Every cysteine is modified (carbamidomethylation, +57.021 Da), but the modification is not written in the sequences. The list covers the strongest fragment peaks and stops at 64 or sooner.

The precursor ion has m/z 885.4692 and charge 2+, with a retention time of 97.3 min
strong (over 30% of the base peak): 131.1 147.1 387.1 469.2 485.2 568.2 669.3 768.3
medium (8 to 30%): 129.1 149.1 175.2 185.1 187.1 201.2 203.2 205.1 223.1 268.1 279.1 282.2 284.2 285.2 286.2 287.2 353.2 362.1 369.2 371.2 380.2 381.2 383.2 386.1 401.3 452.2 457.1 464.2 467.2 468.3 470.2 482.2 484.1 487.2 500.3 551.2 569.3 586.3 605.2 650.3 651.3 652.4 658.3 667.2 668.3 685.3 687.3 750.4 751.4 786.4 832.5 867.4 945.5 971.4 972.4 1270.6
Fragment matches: 175.2 is y1 +R, 387.1 is y3 +PD, 658.3 is y6 +SAI, 971.4 is y9 +SPE, 185.1 is b2 +LA, 286.2 is b3 +T, 369.2 is y3-H2O, 867.4 is y8-NH3, 268.1 is b3-H2O, 371.2 is a4, 482.2 is b5-H2O or y4-H2O, 500.3 is y4 or b5, 1270.6 is y12 or b13, 972.4 is y9 isotope
Peptide call: LATLTGELSPESAIPDR [99%]
PTMs: none; Molecular formula: C76H128N20O28; Theoretical neutral mass: 1768.9207 Da; Error: +1.8 ppm; Share of listed intensity explained: 21%; Protein: EMILIN-3 (Emilin3, P59900); Position in protein: 474-490; Protein's organism: Mus musculus; Measured neutral mass: 1768.924 Da; Stretches of unproven order: L1-A2, L4-L8, S9-E11, S12-I14, P15-D16

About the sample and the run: Taxonomy: Mus musculus. Sample conditions: material: foetal testis; time: embryonic day 16.5; genotype: Spocd1 HA-tagged (Spocd1HA/+); treatment: benzonase; extract: anti-HA immunoprecipitation. The protease used was trypsin. For these measurements the instrument was Orbitrap Fusion Lumos and fragmentation was done by HCD. Fragments were measured at unit resolution, so match them within 0.5 m/z.